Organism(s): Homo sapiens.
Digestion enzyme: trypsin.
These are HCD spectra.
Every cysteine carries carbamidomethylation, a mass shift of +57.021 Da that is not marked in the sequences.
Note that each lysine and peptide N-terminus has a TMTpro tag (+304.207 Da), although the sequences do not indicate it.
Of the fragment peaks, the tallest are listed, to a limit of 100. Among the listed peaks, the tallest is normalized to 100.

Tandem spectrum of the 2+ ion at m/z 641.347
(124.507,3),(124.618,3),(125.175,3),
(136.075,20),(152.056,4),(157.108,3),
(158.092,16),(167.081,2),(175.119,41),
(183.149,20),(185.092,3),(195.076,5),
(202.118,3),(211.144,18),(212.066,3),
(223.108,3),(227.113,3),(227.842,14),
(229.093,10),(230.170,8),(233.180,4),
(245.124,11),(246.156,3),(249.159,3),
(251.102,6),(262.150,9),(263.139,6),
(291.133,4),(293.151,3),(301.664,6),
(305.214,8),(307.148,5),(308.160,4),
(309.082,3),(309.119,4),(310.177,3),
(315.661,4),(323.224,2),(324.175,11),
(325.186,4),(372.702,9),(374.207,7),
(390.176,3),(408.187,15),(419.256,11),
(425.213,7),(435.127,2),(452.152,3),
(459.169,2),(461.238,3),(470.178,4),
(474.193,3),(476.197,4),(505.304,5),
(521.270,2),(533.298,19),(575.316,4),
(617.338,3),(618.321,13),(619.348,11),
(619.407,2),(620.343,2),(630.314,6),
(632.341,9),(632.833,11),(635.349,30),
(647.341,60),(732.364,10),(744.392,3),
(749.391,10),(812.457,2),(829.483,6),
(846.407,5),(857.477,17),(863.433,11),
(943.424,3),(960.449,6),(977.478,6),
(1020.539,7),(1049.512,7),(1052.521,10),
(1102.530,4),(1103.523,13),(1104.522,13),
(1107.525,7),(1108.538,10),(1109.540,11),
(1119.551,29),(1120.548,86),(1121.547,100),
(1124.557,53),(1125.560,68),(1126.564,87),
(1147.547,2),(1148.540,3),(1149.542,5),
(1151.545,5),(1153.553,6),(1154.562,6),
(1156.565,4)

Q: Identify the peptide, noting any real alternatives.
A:
#1 NNNPLYSR, 99%

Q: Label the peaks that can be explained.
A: 175.12 -> y1 | 262.15 -> y2 | 425.21 -> y3 | 635.35 -> y5 | 749.39 -> y6 | 863.43 -> y7 | 419.26 -> b1 | 533.30 -> b2 | 647.34 -> b3 | 744.39 -> b4 | 857.48 -> b5 | 1020.54 -> b6 | 157.11 -> y1-18 | 158.09 -> y1-17 | 245.12 -> y2-17 | 408.19 -> y3-17 | 521.27 -> y4-17 | 617.34 -> y5-18 | 618.32 -> y5-17 | 732.36 -> y6-17 | 846.41 -> y7-17 | 630.31 -> b3-17 | 505.30 -> a2 | 619.35 -> a3 | 829.48 -> a5 | 632.34 -> p-18^2+ | 632.83 -> p-17^2+ | 325.19 -> internal NPL | 374.21 -> internal PLY | 461.24 -> internal PLYS | 136.08 -> immonium Y | 305.21 -> tag ion

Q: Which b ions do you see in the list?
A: b1, b2, b3, b4, b5 and b6.

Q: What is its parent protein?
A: Condensin-2 complex subunit H2 (NCAPH2, Q6IBW4), residues 161 to 168.